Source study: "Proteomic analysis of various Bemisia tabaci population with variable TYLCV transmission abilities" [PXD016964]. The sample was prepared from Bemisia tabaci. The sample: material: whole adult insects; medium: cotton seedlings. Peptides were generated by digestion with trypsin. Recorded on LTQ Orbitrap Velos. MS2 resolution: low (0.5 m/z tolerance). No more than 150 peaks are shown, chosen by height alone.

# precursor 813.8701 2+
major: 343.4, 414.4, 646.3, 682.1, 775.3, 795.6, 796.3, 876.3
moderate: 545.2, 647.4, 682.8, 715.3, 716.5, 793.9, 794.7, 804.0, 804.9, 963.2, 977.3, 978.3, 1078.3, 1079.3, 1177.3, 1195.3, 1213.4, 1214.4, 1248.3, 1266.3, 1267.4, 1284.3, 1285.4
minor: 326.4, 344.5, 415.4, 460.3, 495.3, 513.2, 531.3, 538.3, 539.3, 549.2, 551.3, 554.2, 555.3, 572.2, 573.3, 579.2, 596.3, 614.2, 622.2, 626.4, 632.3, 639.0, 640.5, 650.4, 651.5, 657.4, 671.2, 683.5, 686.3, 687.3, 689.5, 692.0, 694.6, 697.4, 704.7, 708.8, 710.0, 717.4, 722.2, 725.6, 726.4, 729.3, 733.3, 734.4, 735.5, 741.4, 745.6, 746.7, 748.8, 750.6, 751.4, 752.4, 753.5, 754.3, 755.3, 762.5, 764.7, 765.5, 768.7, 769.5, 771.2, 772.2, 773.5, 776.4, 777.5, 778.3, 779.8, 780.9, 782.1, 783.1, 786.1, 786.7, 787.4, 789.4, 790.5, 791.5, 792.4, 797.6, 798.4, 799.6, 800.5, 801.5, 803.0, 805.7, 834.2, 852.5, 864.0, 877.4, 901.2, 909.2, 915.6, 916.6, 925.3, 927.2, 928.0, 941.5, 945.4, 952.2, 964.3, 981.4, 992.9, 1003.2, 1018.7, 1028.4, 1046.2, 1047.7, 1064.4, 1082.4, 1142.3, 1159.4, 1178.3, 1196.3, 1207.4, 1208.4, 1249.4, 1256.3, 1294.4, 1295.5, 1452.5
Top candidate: ASSSSETTTETMAPAR
Match probability: 0.99
Theoretical neutral mass: 1625.7203 Da
Intensity explained: 42%
Bonds covered: 11 of 15
Source protein: RING finger protein nhl-1 (BEMITA_LOCUS3266, A0A9P0F0N7)
Residues the ladder does not order: A1-S4, P14-A15
Explained peaks: [(343.4, "y3"), (414.4, "y4"), (415.4, "y4 iso1"), (545.2, "y5"), (549.2, "b6"), (622.2, "a7"), (646.3, "y6"), (647.4, "y6 iso1"), (775.3, "y7"), (776.4, "y7 iso1"), (804.9, "precursor-H2O²⁺"), (876.3, "y8"), (877.4, "y8 iso1"), (963.2, "b10-H2O"), (964.3, "b10-H2O iso1"), (977.3, "y9"), (978.3, "y9 iso1"), (981.4, "b10"), (1064.4, "b11-H2O"), (1078.3, "y10"), (1079.3, "y10 iso1"), (1082.4, "b11"), (1195.3, "b12-H2O"), (1196.3, "b12-H2O iso1"), (1207.4, "y11"), (1208.4, "y11 iso1"), (1213.4, "b12"), (1214.4, "b12 iso1"), (1266.3, "b13-H2O"), (1267.4, "b13-H2O iso1"), (1284.3, "b13"), (1285.4, "b13 iso1"), (1294.4, "y12"), (1295.5, "y12 iso1"), (1452.5, "b15")]